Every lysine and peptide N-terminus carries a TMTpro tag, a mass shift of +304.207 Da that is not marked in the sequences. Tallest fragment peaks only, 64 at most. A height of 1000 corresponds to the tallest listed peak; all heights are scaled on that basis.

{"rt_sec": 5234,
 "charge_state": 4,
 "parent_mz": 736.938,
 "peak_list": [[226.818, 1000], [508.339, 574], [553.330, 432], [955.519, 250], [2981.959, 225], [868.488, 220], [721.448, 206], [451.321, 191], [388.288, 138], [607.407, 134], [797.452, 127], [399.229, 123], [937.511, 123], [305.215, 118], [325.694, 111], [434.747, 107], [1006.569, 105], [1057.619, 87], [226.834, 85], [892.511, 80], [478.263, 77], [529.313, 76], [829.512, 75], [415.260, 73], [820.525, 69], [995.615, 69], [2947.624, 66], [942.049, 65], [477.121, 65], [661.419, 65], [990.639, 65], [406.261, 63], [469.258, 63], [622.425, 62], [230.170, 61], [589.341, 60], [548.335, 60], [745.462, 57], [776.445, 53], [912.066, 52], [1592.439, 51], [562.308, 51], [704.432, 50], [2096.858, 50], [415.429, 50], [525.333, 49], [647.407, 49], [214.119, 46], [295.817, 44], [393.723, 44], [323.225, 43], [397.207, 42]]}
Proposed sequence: TFPFASPALDKVEIVNVGK
Confidence in the match: low, 50%
Next best: TFPFASPALDKVELVNVGK (low, 50%)
Leucine and isoleucine cannot be told apart here.
Observed mass: 2943.723 Da
Fragment assignments (best match): {"y2": 508.339, "b2": 553.330, "b6": 955.519, "b5": 868.488, "y4": 721.448, "y1": 451.321, "y3": 607.407, "b4": 797.452, "b6-H2O": 937.511, "whole tag": 305.215, "b13²⁺": 1006.569, "b11²⁺": 892.511, "int(PALDK)": 829.512, "y5": 820.525, "y13²⁺": 995.615, "b12²⁺": 942.049, "int(LDK)": 661.419, "b1": 406.261, "int(DK)": 548.335, "int(DKVE)": 776.445, "y4-NH3": 704.432, "a2": 525.333, "int(DKV)": 647.407, "int(VN)": 214.119, "int(PALD)": 397.207}

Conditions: Source organism: Bdellovibrio bacteriovorus HD100. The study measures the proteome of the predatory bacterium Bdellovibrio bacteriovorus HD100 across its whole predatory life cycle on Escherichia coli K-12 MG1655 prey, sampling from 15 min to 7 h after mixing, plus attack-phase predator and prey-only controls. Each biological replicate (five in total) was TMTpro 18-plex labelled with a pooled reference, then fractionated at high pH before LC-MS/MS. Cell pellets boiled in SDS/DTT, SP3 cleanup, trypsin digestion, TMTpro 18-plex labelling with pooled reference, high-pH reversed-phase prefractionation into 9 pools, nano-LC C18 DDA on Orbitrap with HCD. Sample details: strain: HD100 and K-12 MG1655; material: cell pellet; genotype: wild type; medium: Ca/HEPES buffer. Digested with trypsin. Data were collected on Orbitrap Fusion Lumos.